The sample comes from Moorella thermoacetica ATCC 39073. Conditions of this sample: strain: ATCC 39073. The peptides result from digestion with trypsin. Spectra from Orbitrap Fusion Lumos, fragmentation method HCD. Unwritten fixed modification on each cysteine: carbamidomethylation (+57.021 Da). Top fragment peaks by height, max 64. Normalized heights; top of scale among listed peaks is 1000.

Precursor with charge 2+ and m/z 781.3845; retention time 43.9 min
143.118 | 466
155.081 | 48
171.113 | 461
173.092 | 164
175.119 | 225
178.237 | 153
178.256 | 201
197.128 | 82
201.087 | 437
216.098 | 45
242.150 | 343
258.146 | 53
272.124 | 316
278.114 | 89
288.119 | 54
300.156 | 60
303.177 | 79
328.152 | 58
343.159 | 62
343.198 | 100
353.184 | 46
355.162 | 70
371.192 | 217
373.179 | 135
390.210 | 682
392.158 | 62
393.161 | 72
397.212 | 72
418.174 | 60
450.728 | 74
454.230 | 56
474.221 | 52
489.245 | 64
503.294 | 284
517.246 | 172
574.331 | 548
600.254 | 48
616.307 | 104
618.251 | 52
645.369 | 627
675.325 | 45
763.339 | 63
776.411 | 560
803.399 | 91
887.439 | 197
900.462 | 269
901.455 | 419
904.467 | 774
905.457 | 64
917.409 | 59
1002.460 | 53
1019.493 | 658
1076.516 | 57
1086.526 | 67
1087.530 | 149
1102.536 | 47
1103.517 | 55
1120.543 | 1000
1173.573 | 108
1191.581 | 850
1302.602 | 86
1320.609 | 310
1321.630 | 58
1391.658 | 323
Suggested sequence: AVAEATDQMAAISQR
Assignment confidence: 0.99
Alternative assignments: -
Modified residues: none | Chemical formula: C63H108N20O24S | Cleavages seen: 13 of 14 | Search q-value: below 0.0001 | Residues whose order the peaks leave open: A1-V2
Marked peaks:
* 143.118 = a2
* 155.081 = int AT-H2O
* 171.113 = b2
* 173.092 = int AT
* 175.119 = y1
* 201.087 = int AE
* 216.098 = int SQ
* 242.150 = b3
* 272.124 = int AEA
* 288.119 = int ATD
* 300.156 = int VAE
* 303.177 = y2
* 343.198 = a4
* 353.184 = b4-H2O
* 371.192 = b4
* 373.179 = y3-NH3
* 390.210 = y3
* 503.294 = y4
* 574.331 = y5
* 645.369 = y6
* 776.411 = y7
* 887.439 = y8-NH3
* 904.467 = y8
* 917.409 = b9
* 1002.460 = y9-NH3
* 1019.493 = y9
* 1102.536 = y10-H2O
* 1103.517 = y10-NH3
* 1120.543 = y10
* 1173.573 = y11-H2O
* 1191.581 = y11
* 1302.602 = y12-H2O
* 1391.658 = y13